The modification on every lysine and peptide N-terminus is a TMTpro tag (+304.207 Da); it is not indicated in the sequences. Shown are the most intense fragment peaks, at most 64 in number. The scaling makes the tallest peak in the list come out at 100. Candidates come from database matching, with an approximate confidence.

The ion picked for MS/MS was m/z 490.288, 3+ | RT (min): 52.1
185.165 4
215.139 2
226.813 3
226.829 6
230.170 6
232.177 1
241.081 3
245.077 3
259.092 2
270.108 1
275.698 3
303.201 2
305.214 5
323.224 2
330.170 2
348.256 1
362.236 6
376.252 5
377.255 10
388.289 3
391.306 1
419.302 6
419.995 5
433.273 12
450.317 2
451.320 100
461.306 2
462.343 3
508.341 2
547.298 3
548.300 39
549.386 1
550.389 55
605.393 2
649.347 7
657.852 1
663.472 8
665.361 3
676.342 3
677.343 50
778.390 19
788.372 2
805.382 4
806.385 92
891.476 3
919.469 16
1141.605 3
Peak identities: 451.320 -> y1 +K, 550.389 -> y2 +V, 275.698 -> y2++, 663.472 -> y3 +L, 362.236 -> b1 +G, 433.273 -> b2 +A, 548.300 -> b3 +D, 677.343 -> b4 +E, 806.385 -> b5 +E, 919.469 -> b6 +L, 788.372 -> b5-H2O, 649.347 -> a4, 778.390 -> a5, 891.476 -> a6, 241.081 -> internal EE-H2O, 245.077 -> internal DE, 259.092 -> internal EE, 305.214 -> tag ion
Best candidate: GADEELVK, confident
Mods: only the fixed ones; Formula: C52[13C]14H111N11[15N]4O21; Calculated monoisotopic mass: 1467.8430 Da; Share of listed intensity explained: 83%; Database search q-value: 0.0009; Order taken from the database: none

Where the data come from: Protease used: trypsin. Measurements were performed with Orbitrap Fusion Lumos as the instrument.